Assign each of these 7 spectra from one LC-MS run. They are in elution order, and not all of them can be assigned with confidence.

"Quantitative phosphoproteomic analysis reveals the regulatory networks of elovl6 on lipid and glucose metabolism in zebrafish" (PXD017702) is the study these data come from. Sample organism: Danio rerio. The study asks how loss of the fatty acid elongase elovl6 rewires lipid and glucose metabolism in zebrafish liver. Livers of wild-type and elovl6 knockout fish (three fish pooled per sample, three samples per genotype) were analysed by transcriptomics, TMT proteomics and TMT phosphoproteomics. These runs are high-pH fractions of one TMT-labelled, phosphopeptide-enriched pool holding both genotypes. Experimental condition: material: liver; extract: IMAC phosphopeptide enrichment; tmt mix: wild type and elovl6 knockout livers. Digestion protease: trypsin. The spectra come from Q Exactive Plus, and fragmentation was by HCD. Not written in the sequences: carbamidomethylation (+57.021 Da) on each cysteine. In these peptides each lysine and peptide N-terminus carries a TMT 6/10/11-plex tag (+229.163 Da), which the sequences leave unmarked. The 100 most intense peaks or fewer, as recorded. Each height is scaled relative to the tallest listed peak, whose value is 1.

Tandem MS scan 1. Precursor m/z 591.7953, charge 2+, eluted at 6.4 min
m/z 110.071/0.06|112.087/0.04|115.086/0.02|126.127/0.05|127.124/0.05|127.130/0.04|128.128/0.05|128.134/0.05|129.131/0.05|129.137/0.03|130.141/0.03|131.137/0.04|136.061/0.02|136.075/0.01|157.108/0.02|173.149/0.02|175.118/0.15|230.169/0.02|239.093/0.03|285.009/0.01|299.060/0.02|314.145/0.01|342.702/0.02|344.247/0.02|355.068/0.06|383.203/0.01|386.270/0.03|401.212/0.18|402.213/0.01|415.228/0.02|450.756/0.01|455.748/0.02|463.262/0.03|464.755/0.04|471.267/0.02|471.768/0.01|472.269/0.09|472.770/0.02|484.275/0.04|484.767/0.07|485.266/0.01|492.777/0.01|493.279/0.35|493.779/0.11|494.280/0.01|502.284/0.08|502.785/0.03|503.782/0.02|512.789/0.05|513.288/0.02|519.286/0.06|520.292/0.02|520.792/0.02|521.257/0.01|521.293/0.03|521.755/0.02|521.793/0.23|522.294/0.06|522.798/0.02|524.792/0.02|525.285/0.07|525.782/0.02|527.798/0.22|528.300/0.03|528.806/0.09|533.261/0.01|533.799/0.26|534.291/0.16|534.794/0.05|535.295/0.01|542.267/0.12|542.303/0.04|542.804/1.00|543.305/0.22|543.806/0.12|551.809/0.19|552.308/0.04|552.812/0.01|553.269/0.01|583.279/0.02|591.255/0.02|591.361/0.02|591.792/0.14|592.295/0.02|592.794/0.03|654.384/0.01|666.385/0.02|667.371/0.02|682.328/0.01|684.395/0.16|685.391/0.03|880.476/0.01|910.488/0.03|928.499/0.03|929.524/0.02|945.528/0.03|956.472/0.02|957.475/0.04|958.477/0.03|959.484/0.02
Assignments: y1+ +R (175.12) | y3+ +PE (401.21) | b1+ +R (386.27) | y1-H2O+ (157.11) | y3-H2O+ (383.20) | b4-H3PO4+ (684.40) | b4-H3PO4++ (342.70) | b6-H3PO4+ (910.49) | b6-H3PO4++ (455.75) | parent-H3PO4++ (542.80) | parent-NH3++ (583.28) | parent++ (591.79) | imm(R-NH3) (112.09) | tag ion (230.17) | tag reporter (126.13) | tag reporter (127.12) | tag reporter (127.13) | tag reporter (128.13) | tag reporter (128.13) | tag reporter (129.13) | tag reporter (129.14) | tag reporter (130.14) | tag reporter (131.14) | y3+ isotope (402.21) | parent-H3PO4++ isotope (543.31) | parent-H3PO4++ 2nd isotope (543.81) | parent++ isotope (592.30) | parent++ 2nd isotope (592.79)
Suggested sequence: RQST(+79.97)PER (70%) / RQS(+79.97)TPER (10%)
Neutral mass: 1181.576 Da

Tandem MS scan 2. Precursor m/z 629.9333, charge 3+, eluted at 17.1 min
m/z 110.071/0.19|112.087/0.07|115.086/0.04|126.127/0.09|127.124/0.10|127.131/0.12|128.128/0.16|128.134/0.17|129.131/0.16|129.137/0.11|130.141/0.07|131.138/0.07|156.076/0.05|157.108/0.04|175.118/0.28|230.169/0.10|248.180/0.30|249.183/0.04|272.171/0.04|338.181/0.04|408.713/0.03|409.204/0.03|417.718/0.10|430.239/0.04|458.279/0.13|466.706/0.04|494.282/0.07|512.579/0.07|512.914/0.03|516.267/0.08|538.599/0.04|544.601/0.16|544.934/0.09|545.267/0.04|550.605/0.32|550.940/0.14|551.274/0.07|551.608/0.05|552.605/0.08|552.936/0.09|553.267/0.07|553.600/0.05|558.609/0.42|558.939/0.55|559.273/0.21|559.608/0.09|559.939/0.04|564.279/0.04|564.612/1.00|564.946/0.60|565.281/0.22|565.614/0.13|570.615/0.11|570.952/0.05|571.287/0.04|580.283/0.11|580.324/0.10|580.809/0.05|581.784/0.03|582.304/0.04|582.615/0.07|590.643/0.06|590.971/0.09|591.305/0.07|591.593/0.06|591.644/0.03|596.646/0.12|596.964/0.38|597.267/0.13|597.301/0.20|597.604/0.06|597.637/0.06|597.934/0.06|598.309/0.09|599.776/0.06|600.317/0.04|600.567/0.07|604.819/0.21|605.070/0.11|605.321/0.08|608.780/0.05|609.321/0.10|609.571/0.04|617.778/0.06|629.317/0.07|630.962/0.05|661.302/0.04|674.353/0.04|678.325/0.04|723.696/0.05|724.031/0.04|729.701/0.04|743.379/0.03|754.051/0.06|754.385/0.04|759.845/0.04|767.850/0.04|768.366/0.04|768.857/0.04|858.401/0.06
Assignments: y1+ +R (175.12) | y2+ +Y (338.18) | y3+ +R (494.28) | y6++ +RS(+79.97)D (466.71) | b2+ +LD (458.28) | b4+ +SE (674.35) | y1-H2O+ (157.11) | y5-H3PO4+ (678.33) | y6-H3PO4++ (417.72) | b5-H3PO4+ (743.38) | b6-H3PO4+ (858.40) | parent-H3PO4+++ (597.27) | imm(R-NH3) (112.09) | tag ion (230.17) | tag reporter (126.13) | tag reporter (127.12) | tag reporter (127.13) | tag reporter (128.13) | tag reporter (128.13) | tag reporter (129.13) | tag reporter (129.14) | tag reporter (130.14) | tag reporter (131.14) | parent-H3PO4+++ isotope (597.60) | parent-H3PO4+++ 2nd isotope (597.93)
Suggested sequence: LDSES(+79.97)DRS(+79.97)DRYR (70%) / LDS(+79.97)ESDRS(+79.97)DRYR (15%)
Neutral mass: 1886.778 Da

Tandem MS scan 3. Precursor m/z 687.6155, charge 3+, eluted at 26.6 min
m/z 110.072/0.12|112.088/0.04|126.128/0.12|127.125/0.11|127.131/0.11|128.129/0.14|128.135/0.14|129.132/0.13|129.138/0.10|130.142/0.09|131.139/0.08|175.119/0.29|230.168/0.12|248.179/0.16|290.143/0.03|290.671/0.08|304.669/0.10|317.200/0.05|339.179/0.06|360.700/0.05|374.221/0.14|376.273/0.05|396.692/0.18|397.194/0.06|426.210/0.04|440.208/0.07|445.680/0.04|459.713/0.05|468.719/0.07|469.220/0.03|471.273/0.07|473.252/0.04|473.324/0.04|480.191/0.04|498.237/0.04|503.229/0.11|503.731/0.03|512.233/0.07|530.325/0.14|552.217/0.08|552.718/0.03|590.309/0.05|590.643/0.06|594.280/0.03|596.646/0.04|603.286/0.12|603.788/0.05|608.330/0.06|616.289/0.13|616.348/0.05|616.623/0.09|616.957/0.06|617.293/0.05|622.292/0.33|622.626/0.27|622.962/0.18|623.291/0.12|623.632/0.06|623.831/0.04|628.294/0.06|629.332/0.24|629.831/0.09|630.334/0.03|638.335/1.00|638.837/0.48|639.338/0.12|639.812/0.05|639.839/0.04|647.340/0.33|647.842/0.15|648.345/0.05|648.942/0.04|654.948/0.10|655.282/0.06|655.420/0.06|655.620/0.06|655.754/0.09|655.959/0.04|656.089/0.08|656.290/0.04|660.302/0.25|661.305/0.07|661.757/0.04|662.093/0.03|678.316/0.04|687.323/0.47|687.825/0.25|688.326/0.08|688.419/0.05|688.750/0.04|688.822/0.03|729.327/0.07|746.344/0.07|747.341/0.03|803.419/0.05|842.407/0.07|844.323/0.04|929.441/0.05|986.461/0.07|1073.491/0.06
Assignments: y1+ +R (175.12) | y2+ +D (290.14) | y5+ +PSW (660.30) | b1+ +S (317.20) | b2+ +G (374.22) | b3+ +P (471.27) | b4+ +H (608.33) | b4++ (304.67) | b6++ +S(+79.97)D (445.68) | y6-H3PO4+ (729.33) | y7-H3PO4+ (842.41) | y8-H3PO4+ (929.44) | y9-H3PO4+ (986.46) | y10-H3PO4+ (1073.49) | b5-H3PO4++ (339.18) | b6-H3PO4++ (396.69) | b7-H3PO4++ (440.21) | b7-H2O++ (480.19) | b8-H3PO4++ (468.72) | b9-H3PO4++ (512.23) | b9-H2O++ (552.22) | parent-H3PO4+++ (654.95) | imm(H) (110.07) | imm(R-NH3) (112.09) | tag ion (230.17) | tag reporter (126.13) | tag reporter (127.13) | tag reporter (127.13) | tag reporter (128.13) | tag reporter (128.14) | tag reporter (129.13) | tag reporter (129.14) | tag reporter (130.14) | tag reporter (131.14) | b6-H3PO4++ isotope (397.19) | b8-H3PO4++ isotope (469.22) | b9-H2O++ isotope (552.72) | parent-H3PO4+++ isotope (655.28) | parent-H3PO4+++ 2nd isotope (655.62) | parent-H3PO4+++ 3rd isotope (655.96) | y5+ isotope (661.31)
Suggested sequence: SGPHS(+79.97)DSGSLS(+79.97)PSWDR (99%)
Monoisotopic mass: 2059.8241 Da; Error: +0.3 ppm; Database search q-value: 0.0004; Neutral mass: 2059.825 Da

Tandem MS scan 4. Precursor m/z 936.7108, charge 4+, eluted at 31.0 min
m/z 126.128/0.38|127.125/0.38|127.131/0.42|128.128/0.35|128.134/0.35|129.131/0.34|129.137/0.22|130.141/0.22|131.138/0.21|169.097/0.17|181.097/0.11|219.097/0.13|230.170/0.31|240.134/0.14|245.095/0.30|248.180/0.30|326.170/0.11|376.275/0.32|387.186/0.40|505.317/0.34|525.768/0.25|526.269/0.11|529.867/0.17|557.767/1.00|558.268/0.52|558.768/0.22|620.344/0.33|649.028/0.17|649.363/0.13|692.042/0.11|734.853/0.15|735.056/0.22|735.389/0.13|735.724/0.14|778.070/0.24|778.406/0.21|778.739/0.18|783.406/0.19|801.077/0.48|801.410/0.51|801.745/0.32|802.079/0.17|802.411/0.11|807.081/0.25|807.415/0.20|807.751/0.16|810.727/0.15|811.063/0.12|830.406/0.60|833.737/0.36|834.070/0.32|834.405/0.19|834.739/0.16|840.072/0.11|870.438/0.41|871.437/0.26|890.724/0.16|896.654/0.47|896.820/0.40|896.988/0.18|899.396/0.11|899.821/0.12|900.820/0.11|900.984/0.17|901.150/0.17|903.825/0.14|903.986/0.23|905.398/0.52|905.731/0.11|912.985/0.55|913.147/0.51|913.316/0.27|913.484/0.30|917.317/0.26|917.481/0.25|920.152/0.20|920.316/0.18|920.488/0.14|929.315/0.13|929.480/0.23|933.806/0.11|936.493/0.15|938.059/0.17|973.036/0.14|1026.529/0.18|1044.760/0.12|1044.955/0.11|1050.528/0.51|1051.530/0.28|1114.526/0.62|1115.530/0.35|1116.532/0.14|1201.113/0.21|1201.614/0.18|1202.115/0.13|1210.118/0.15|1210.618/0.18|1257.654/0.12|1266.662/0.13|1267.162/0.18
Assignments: y1+ +K (376.28) | y2+ +E (505.32) | y3+ +D (620.34) | y4+ +Y (783.41) | y5+ +S (870.44) | y7+ +PM(+15.99) (1114.53) | y7++ (557.77) | b4++ (529.87) | b16+++ (810.73) | y7-CH4SO+ (1050.53) | y7-CH4SO++ (525.77) | b13-H3PO4++ (973.04) | b17-H3PO4++ (1210.12) | b18-H3PO4++ (1266.66) | tag ion (230.17) | tag reporter (126.13) | tag reporter (127.13) | tag reporter (127.13) | tag reporter (128.13) | tag reporter (128.13) | tag reporter (129.13) | tag reporter (129.14) | tag reporter (130.14) | tag reporter (131.14) | y7-CH4SO++ isotope (526.27) | y7++ isotope (558.27) | y7++ 2nd isotope (558.77) | b16+++ isotope (811.06) | y5+ isotope (871.44) | y7-CH4SO+ isotope (1051.53) | y7+ isotope (1115.53) | y7+ 2nd isotope (1116.53) | b17-H3PO4++ isotope (1210.62) | b18-H3PO4++ isotope (1267.16)
Suggested sequence: KGGKPGAANYES(+79.97)DEEESLPM(+15.99)SYDEK (99%)
Monoisotopic mass: 3742.8096 Da; Error: +1.2 ppm; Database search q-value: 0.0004; Neutral mass: 3742.814 Da

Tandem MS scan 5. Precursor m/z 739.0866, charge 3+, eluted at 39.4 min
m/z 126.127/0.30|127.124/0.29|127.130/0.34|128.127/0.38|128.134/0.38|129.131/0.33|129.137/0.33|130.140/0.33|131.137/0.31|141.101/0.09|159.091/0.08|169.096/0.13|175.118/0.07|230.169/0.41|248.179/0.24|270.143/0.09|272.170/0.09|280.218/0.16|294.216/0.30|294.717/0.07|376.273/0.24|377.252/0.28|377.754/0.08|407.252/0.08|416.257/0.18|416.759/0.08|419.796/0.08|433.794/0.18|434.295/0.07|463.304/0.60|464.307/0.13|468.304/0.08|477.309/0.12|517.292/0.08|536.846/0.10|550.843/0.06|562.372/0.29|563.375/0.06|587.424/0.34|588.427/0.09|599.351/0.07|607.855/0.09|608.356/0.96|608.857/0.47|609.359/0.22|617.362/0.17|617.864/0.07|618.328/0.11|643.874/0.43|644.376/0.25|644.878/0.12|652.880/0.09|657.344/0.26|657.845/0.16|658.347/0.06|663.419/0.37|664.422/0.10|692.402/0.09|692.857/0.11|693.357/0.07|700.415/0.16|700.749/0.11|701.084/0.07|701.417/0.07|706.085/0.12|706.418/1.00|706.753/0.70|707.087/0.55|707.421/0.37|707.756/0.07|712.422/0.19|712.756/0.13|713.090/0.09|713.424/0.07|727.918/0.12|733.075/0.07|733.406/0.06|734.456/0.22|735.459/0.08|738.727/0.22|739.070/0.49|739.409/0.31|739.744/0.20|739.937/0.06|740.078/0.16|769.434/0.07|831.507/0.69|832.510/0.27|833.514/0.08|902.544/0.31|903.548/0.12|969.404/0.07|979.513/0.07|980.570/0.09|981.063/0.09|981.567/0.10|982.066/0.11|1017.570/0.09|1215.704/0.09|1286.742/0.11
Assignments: y1+ +K (376.27) | y2+ +S (463.30) | y3+ +V (562.37) | y4+ +T (663.42) | y5+ +A (734.46) | y6+ +P (831.51) | y6++ (416.26) | y7+ +A (902.54) | y8+ +D (1017.57) | b1+ +K (587.42) | b1++ (294.22) | b7++ (657.34) | b8++ +A (692.86) | y6-H2O++ (407.25) | b3-H3PO4++ (377.25) | b4-H3PO4++ (433.79) | b5-H3PO4++ (477.31) | b5-H2O++ (517.29) | b6-H3PO4++ (550.84) | b7-H3PO4+ (1215.70) | b7-H3PO4++ (608.36) | b8-H3PO4+ (1286.74) | b8-H3PO4++ (643.87) | b9-H3PO4++ (692.40) | b10-H3PO4++ (727.92) | parent-H3PO4+++ (706.42) | parent-H2O+++ (733.08) | AP-CO internal (141.10) | AP internal (169.10) | PAT internal (270.14) | tag ion (230.17) | tag reporter (126.13) | tag reporter (127.12) | tag reporter (127.13) | tag reporter (128.13) | tag reporter (128.13) | tag reporter (129.13) | tag reporter (129.14) | tag reporter (130.14) | tag reporter (131.14) | b1++ isotope (294.72) | b3-H3PO4++ isotope (377.75) | y6++ isotope (416.76) | b4-H3PO4++ isotope (434.30) | y2+ isotope (464.31) | y3+ isotope (563.38) | b1+ isotope (588.43) | b7-H3PO4++ isotope (608.86) | b7-H3PO4++ 2nd isotope (609.36) | b8-H3PO4++ isotope (644.38) | b8-H3PO4++ 2nd isotope (644.88) | b7++ isotope (657.85) | b7++ 2nd isotope (658.35) | y4+ isotope (664.42) | b8++ isotope (693.36) | parent-H3PO4+++ isotope (706.75) | parent-H3PO4+++ 2nd isotope (707.09) | parent-H3PO4+++ 3rd isotope (707.42) | parent-H2O+++ isotope (733.41) | y5+ isotope (735.46) | y6+ isotope (832.51) | y6+ 2nd isotope (833.51) | y7+ isotope (903.55)
Suggested sequence: KPS(+79.97)LSFDAPATVSK (99%)
Monoisotopic mass: 2214.2270 Da; Error: +5.0 ppm; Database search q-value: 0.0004; Neutral mass: 2214.238 Da

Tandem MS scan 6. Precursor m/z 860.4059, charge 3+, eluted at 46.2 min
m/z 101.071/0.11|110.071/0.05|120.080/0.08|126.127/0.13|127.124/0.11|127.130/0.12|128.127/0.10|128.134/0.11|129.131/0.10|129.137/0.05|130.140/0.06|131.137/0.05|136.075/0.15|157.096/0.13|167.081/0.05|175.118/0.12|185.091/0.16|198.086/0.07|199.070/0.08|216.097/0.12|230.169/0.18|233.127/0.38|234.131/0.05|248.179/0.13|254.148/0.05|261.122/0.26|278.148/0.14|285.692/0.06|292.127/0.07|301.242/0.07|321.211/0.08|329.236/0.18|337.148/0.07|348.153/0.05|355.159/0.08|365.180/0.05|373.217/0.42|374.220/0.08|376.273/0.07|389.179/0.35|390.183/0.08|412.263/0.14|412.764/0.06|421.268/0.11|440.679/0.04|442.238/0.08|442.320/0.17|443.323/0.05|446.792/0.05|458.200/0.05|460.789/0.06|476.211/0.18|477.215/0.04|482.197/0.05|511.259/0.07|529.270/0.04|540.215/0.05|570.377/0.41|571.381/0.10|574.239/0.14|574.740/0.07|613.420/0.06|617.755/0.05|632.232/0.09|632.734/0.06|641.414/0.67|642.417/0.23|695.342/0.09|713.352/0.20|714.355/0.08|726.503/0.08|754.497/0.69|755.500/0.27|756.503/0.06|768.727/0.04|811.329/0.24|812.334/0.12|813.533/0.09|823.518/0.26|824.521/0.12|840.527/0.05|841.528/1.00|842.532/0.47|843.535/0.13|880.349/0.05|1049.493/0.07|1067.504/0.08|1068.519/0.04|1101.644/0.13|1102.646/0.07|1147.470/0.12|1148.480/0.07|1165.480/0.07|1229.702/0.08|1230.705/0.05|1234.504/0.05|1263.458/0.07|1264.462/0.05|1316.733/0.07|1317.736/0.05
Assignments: y1+ +R (175.12) | y3+ +PT (373.22) | y4+ +S(+79.97) (540.22) | y7+ +PSS (811.33) | y11+ (1263.46) | y11++ (632.23) | b1+ +V (329.24) | b2+ +L (442.32) | b3+ +Q (570.38) | b4+ +A (641.41) | b5+ +L (754.50) | b6+ +S (841.53) | b8+ +PY (1101.64) | b9+ +Q (1229.70) | b10+ +S (1316.73) | y4-H3PO4+ (442.24) | y5-H3PO4+ (529.27) | y7-H3PO4+ (713.35) | y8-H3PO4+ (880.35) | y8-H3PO4++ (440.68) | y11-H3PO4+ (1165.48) | b6-H2O+ (823.52) | a1+ (301.24) | a4+ (613.42) | a5+ (726.50) | a6+ (813.53) | SP-CO internal (157.10) | SP-H2O internal (167.08) | SP internal (185.09) | QS-H2O internal (198.09) | QS internal (216.10) | PY-CO internal (233.13) | PY internal (261.12) | YQ internal (292.13) | SPY internal (348.15) | PYQ internal (389.18) | SPYQ internal (476.21) | imm(Q) (101.07) | imm(Y) (136.08) | tag ion (230.17) | tag reporter (126.13) | tag reporter (127.12) | tag reporter (127.13) | tag reporter (128.13) | tag reporter (128.13) | tag reporter (129.13) | tag reporter (129.14) | tag reporter (130.14) | tag reporter (131.14) | PY-CO internal isotope (234.13) | y3+ isotope (374.22) | PYQ internal isotope (390.18) | b2+ isotope (443.32) | SPYQ internal isotope (477.22) | b3+ isotope (571.38) | y11++ isotope (632.73) | b4+ isotope (642.42) | y7-H3PO4+ isotope (714.36) | b5+ isotope (755.50) | b5+ 2nd isotope (756.50) | y7+ isotope (812.33) | b6-H2O+ isotope (824.52) | b6+ isotope (842.53) | b6+ 2nd isotope (843.54) | b8+ isotope (1102.65) | b9+ isotope (1230.71) | y11+ isotope (1264.46) | b10+ isotope (1317.74)
Suggested sequence: VLQALSPYQSPSTS(+79.97)PSSS(+79.97)PTR (98%)
Monoisotopic mass: 2578.1920 Da; Error: +1.5 ppm; Neutral mass: 2578.196 Da

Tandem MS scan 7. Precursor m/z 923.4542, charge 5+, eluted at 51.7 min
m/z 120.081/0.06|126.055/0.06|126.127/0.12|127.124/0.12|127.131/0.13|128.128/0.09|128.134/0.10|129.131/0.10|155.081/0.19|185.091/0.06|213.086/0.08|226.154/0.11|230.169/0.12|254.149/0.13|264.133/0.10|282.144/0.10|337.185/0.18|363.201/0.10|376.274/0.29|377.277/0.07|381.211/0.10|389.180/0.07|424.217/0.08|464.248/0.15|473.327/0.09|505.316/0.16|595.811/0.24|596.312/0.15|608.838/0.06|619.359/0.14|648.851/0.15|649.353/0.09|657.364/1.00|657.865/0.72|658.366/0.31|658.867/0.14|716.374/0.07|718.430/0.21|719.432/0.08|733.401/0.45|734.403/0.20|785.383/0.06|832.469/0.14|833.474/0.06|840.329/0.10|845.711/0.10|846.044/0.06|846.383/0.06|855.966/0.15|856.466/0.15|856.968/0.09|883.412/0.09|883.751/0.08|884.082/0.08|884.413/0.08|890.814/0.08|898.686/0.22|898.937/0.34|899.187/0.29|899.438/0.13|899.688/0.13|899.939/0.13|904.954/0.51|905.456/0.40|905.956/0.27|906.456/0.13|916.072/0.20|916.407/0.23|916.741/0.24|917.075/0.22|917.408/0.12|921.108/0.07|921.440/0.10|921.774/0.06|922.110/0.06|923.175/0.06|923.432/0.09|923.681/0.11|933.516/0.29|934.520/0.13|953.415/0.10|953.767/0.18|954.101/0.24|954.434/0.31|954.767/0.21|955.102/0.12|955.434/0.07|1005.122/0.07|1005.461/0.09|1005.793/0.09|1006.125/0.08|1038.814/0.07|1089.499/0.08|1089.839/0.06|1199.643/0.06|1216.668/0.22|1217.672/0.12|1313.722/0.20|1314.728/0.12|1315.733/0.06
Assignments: y1+ +K (376.27) | y2+ +E (505.32) | y3+ +N (619.36) | y4+ +N (733.40) | y5+ +V (832.47) | y6+ +T (933.52) | y9+ +PSV (1216.67) | y9++ (608.84) | y10+ +P (1313.72) | y10++ (657.36) | b4+ (718.43) | b11++ (785.38) | b20+++ (916.07) | b21+++ +I (953.77) | b23+++ +PG (1005.12) | y4-NH3+ (716.37) | y9-NH3+ (1199.64) | y10-NH3++ (648.85) | b8-H3PO4++ (595.81) | b13-H3PO4++ (904.95) | PG internal (155.08) | SP internal (185.09) | PD internal (213.09) | PGV internal (254.15) | SPP-H2O internal (264.13) | SPP internal (282.14) | PPSV internal (381.21) | imm(F) (120.08) | tag ion (230.17) | tag reporter (126.13) | tag reporter (127.12) | tag reporter (127.13) | tag reporter (128.13) | tag reporter (128.13) | tag reporter (129.13) | y1+ isotope (377.28) | b8-H3PO4++ isotope (596.31) | y10-NH3++ isotope (649.35) | y10++ isotope (657.87) | y10++ 2nd isotope (658.37) | y10++ 3rd isotope (658.87) | b4+ isotope (719.43) | y4+ isotope (734.40) | y5+ isotope (833.47) | b13-H3PO4++ isotope (905.46) | b13-H3PO4++ 2nd isotope (905.96) | b13-H3PO4++ 3rd isotope (906.46) | b20+++ isotope (916.41) | b20+++ 2nd isotope (916.74) | b20+++ 3rd isotope (917.08) | y6+ isotope (934.52) | b21+++ isotope (954.10) | b21+++ 2nd isotope (954.43) | b21+++ 3rd isotope (954.77) | b23+++ isotope (1005.46) | b23+++ 2nd isotope (1005.79) | b23+++ 3rd isotope (1006.13) | y9+ isotope (1217.67) | y10+ isotope (1314.73) | y10+ 2nd isotope (1315.73)
Suggested sequence: FLLDCRSS(+79.97)PLART(+79.97)PPCCLPDIPGVTSPPSVTVNNEK (70%) / FLLDCRSS(+79.97)PLARTPPCCLPDIPGVTS(+79.97)PPSVTVNNEK (15%) / FLLDCRS(+79.97)SPLART(+79.97)PPCCLPDIPGVTSPPSVTVNNEK (10%)
Neutral mass: 4612.235 Da